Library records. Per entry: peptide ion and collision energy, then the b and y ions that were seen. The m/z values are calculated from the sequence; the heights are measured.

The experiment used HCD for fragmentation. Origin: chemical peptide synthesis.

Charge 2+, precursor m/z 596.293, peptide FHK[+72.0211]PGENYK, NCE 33
147.113 [0.14] (y1)
285.135 [1.00] (b2)
310.176 [0.06] (y2)
384.687 [0.01] (b6²⁺)
424.219 [0.09] (y3)
441.709 [0.01] (b7²⁺)
454.230 [0.02] (y7²⁺)
485.251 [0.60] (b3)
522.759 [0.16] (y8²⁺)
553.262 [0.03] (y4)
582.303 [0.01] (b4)
610.283 [0.09] (y5)
707.336 [0.87] (y6)
768.367 [0.02] (b6)
882.410 [0.03] (b7)
907.452 [0.41] (y7)

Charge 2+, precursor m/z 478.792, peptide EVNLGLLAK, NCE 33
147.113 [0.31] (y1)
218.150 [0.51] (y2)
229.118 [0.13] (b2)
331.234 [0.40] (y3)
343.161 [0.07] (b3)
444.318 [0.15] (y4)
501.340 [1.00] (y5)
614.424 [0.34] (y6)
728.466 [0.58] (y7)
739.435 [0.09] (b7)
827.535 [0.03] (y8)

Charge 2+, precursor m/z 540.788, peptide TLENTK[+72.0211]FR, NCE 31
175.119 [0.30] (y1)
215.139 [0.45] (b2)
312.179 [0.02] (y4²⁺)
322.187 [0.20] (y2)
344.182 [0.07] (b3)
453.732 [0.01] (b7²⁺)
522.303 [0.16] (y3)
623.351 [0.16] (y4)
737.394 [0.40] (y5)
866.437 [1.00] (y6)
906.457 [0.01] (b7)
979.521 [0.05] (y7)

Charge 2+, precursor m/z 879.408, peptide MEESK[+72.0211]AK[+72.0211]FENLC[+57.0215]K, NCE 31
147.113 [0.19] (y1)
261.090 [1.00] (b2)
307.143 [0.01] (y2)
390.133 [0.42] (b3)
477.165 [0.12] (b4)
505.752 [0.08] (y7²⁺)
548.255 [0.09] (b8²⁺)
663.313 [0.01] (y5)
669.798 [0.01] (b10²⁺)
677.281 [0.06] (b5)
684.845 [0.01] (y10²⁺)
726.340 [0.02] (b11²⁺)
748.318 [0.06] (b6)
813.888 [0.01] (y12²⁺)
948.434 [0.03] (b7)
1095.503 [0.03] (b8)
1224.545 [0.01] (b9)
1368.683 [0.01] (y10)
1451.672 [0.01] (b11)
1497.725 [0.01] (y11)

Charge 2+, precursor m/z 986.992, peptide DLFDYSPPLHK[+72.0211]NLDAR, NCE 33
175.119 [0.15] (y1)
229.118 [0.46] (b2)
246.156 [0.91] (y2)
361.183 [0.06] (y3)
376.187 [0.13] (b3)
474.267 [0.04] (y4)
491.214 [0.22] (b4)
519.788 [0.03] (y8²⁺)
568.315 [0.17] (y9²⁺)
588.310 [0.12] (y5)
616.841 [0.60] (y10²⁺)
654.277 [0.02] (b5)
660.357 [0.04] (y11²⁺)
741.889 [0.01] (y12²⁺)
788.426 [0.23] (y6)
864.417 [0.01] (b14²⁺)
925.485 [0.23] (y7)
1038.569 [0.11] (y8)
1135.622 [0.40] (y9)
1185.557 [0.02] (b10)
1232.675 [1.00] (y10)
1319.707 [0.36] (y11)
1385.674 [0.01] (b11)
1482.770 [0.11] (y12)
1597.797 [0.10] (y13)
1727.828 [0.02] (b14)
1744.865 [0.03] (y14)

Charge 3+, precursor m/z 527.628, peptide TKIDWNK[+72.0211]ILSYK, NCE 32
147.113 [0.55] (y1)
230.150 [0.27] (b2)
255.650 [0.09] (y4²⁺)
310.176 [0.35] (y2)
312.192 [0.03] (y5²⁺)
343.234 [0.11] (b3)
397.208 [0.52] (y3)
412.250 [0.07] (y6²⁺)
458.261 [0.15] (b4)
479.753 [0.11] (b7²⁺)
510.292 [1.00] (y4)
623.376 [0.47] (y5)
644.340 [0.13] (b5)
676.366 [0.01] (y10²⁺)
740.414 [0.05] (y11²⁺)
758.383 [0.12] (b6)
823.492 [0.12] (y6)
937.535 [0.01] (y7)
958.499 [0.09] (b7)
1071.583 [0.04] (b8)
1123.615 [0.01] (y8)
1238.642 [0.03] (y9)

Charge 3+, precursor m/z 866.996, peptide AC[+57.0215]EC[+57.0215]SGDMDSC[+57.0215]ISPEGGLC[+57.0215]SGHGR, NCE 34
175.119 [0.09] (y1)
232.075 [0.30] (b2)
232.140 [0.13] (y2)
337.145 [0.03] (y6²⁺)
361.118 [0.12] (b3)
369.199 [0.04] (y3)
426.221 [0.06] (y4)
513.253 [0.11] (y5)
521.148 [0.04] (b4)
563.757 [0.24] (y11²⁺)
607.273 [0.10] (y12²⁺)
673.283 [0.21] (y6)
780.229 [0.07] (b7)
786.368 [0.06] (y7)
843.389 [0.11] (y8)
844.859 [0.03] (y16²⁺)
900.410 [0.35] (y9)
910.380 [0.03] (y17²⁺)
996.404 [0.03] (y19²⁺)
1029.453 [0.15] (y10)
1039.920 [0.04] (y20²⁺)
1113.328 [0.03] (b10)
1126.506 [1.00] (y11)
1213.538 [0.64] (y12)
1326.622 [0.13] (y13)
1486.653 [0.05] (y14)
1573.685 [0.06] (y15)
1688.712 [0.02] (y16)

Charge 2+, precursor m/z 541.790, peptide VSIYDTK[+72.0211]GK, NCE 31
147.113 [0.38] (y1)
187.108 [0.43] (b2)
204.134 [0.13] (y2)
300.192 [0.10] (b3)
392.198 [0.05] (y6²⁺)
404.250 [0.12] (y3)
463.255 [0.02] (b4)
468.737 [0.26] (b8²⁺)
492.256 [0.05] (y8²⁺)
505.298 [0.38] (y4)
578.282 [0.04] (b5)
620.325 [0.54] (y5)
783.388 [1.00] (y6)
896.472 [0.37] (y7)
983.504 [0.29] (y8)

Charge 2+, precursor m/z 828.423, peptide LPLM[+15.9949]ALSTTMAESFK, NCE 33
147.113 [0.77] (y1)
211.144 [0.88] (b2)
294.181 [0.39] (y2)
324.228 [0.21] (b3)
381.213 [0.28] (y3)
471.264 [0.16] (b4)
510.256 [0.18] (y4)
542.301 [0.33] (b5)
581.293 [0.21] (y5)
712.333 [0.17] (y6)
771.881 [0.32] (y14²⁺)
813.381 [0.28] (y7)
914.429 [0.35] (y8)
1001.461 [1.00] (y9)
1114.545 [0.64] (y10)
1185.582 [0.79] (y11)
1332.617 [0.31] (y12)
1445.701 [0.19] (y13)